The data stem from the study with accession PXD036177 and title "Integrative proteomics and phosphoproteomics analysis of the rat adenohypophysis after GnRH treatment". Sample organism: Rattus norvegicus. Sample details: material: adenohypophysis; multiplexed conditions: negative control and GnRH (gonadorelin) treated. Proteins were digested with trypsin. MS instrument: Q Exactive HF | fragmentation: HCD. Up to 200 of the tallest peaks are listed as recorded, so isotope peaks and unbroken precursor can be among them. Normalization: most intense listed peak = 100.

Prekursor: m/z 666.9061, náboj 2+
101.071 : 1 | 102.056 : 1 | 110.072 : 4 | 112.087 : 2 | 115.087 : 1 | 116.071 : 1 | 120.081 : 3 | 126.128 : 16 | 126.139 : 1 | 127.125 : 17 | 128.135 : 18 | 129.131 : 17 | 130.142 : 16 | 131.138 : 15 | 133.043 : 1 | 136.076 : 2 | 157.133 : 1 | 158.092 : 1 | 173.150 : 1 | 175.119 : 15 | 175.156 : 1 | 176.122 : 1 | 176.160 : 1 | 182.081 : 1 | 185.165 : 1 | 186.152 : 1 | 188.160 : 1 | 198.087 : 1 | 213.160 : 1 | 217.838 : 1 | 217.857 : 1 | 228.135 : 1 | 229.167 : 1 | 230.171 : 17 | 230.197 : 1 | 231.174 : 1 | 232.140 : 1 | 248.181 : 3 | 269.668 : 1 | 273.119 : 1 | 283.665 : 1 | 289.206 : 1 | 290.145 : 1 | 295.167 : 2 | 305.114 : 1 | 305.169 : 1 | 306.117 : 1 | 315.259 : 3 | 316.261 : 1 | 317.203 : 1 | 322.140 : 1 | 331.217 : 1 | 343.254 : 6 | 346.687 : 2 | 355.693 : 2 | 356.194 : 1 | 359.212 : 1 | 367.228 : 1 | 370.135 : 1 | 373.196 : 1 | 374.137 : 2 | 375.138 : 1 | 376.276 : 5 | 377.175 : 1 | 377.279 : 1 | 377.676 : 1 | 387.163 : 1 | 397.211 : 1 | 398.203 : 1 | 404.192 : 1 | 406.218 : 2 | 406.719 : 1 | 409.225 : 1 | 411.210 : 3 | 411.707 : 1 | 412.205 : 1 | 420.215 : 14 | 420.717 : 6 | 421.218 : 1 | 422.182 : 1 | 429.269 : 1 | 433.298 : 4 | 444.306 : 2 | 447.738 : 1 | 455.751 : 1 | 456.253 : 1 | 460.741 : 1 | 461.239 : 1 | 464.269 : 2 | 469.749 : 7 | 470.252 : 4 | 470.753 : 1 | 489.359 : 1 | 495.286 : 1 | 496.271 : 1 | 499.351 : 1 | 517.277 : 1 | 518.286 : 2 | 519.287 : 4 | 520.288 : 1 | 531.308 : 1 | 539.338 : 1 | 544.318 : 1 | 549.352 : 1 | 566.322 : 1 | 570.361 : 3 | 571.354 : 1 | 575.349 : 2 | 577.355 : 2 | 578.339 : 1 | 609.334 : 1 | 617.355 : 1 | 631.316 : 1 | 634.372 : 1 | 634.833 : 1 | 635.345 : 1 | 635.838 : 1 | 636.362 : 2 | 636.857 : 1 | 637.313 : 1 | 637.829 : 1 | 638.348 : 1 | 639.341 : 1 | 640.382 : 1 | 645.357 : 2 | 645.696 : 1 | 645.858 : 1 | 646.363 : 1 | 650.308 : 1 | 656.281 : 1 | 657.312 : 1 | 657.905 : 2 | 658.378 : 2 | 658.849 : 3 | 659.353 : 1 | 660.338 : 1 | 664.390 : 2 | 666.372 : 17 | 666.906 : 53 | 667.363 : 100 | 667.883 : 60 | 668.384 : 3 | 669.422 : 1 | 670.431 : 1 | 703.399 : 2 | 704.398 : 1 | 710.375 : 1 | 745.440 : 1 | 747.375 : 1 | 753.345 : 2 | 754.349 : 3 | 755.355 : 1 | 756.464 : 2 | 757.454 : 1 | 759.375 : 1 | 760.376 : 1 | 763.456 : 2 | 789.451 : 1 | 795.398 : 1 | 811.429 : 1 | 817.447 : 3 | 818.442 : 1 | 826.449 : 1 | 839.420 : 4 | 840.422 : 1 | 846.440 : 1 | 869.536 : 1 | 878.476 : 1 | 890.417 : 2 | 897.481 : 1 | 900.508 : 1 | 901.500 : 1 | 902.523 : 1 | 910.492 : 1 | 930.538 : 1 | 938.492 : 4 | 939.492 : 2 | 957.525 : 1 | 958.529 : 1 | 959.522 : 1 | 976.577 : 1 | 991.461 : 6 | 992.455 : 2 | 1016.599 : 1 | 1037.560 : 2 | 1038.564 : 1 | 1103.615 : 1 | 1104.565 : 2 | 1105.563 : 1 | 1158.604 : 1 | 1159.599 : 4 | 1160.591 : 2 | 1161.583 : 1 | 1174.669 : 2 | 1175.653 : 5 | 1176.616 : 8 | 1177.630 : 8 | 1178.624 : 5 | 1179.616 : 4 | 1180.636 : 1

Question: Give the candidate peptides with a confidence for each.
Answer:
#1 [TMT6plex]-SFLSVHGK[TMT6plex] | 0.99

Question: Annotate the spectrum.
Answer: 666.906 parent 2+, 128.135 reporter, 127.125 reporter, 129.131 reporter, 230.171 cleaved tag, 126.128 reporter, 130.142 reporter, 131.138 reporter, 376.276 y_1, 110.072 Imm-H, 433.298 y_2, 570.361 y_3, 120.081 Imm-F, 664.390 b_4, 763.456 b_5, 577.355 b_3, 756.464 y_5, 657.905 parent-H2O 2+, 464.269 b_2, 317.203 b_1, 231.174 cleaved tag iso1, 900.508 b_6, 869.536 y_6, 669.422 y_4, 1016.599 y_7, 745.440 b_5-H2O, 377.279 y_1 iso1, 289.206 a_1, 957.525 b_7, 549.352 a_3, 670.431 y_4 iso1
Apparently also in the isolation window: [TMT6plex]-ETAESVLK[TMT6plex] (2+, m/z 667.90): 489.359 y_2, 660.338 b_4, 747.375 b_5, 846.440 b_6, 959.522 b_7